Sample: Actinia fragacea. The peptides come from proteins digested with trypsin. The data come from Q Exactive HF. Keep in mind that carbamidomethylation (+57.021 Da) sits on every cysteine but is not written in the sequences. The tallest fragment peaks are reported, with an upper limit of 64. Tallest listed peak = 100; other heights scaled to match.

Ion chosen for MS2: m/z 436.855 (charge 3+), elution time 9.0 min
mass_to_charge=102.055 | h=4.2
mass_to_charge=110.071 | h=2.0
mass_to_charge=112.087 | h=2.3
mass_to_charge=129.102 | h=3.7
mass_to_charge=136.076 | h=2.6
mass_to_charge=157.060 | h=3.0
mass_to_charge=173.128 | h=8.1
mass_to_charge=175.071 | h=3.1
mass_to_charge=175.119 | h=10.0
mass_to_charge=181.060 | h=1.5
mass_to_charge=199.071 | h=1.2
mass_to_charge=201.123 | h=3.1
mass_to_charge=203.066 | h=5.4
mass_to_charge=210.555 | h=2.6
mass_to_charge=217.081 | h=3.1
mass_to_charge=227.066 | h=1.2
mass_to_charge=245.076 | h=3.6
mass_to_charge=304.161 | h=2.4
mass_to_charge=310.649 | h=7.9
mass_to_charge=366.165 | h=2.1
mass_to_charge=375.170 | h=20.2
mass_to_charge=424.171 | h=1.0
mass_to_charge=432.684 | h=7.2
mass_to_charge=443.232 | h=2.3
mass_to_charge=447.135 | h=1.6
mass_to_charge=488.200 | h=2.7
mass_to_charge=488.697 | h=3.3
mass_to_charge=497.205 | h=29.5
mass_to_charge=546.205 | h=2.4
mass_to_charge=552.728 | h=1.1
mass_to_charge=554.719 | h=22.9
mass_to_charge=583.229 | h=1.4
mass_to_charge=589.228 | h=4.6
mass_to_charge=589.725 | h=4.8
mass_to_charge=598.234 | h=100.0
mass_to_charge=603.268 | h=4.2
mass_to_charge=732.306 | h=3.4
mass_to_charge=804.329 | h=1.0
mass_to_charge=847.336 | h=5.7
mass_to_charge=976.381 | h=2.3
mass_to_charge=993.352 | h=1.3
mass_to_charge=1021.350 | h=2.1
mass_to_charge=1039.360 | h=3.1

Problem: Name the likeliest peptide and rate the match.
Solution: ISDEDECRER
Conf.: almost certain
Lower-ranked matches: none in contention

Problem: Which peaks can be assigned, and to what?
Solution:
mz,ion
102.055,immonium E
112.087,immonium R-NH3
173.128,a2
175.071,SD-CO internal
175.119,y1
201.123,b2
203.066,SD internal
217.081,DE-CO internal
227.066,DE-H2O internal
245.076,DE internal
304.161,y2
310.649,y4++
366.165,y5-H2O++
375.170,y5++
424.171,y6-NH3++
432.684,y6++
443.232,y3-NH3
447.135,SDED internal
488.200,y7-H2O++
488.697,y7-NH3++
497.205,y7++
546.205,y8-NH3++
554.719,y8++
589.228,y9-H2O++
589.725,y9-NH3++
598.234,y9++
603.268,y4-NH3
732.306,y5-NH3
847.336,y6-NH3
976.381,y7-NH3

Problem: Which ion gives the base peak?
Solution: m/z 598.234 corresponds to y9++, i.e. the last 9 residues (SDEDECRER), charge 2+.

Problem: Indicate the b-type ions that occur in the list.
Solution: b2.

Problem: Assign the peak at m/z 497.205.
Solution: At m/z 497.205: y7++, corresponding to the last 7 residues (EDECRER), charge 2+.

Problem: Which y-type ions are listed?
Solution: y1, y2, y4, y5, y6, y7, y8 and y9.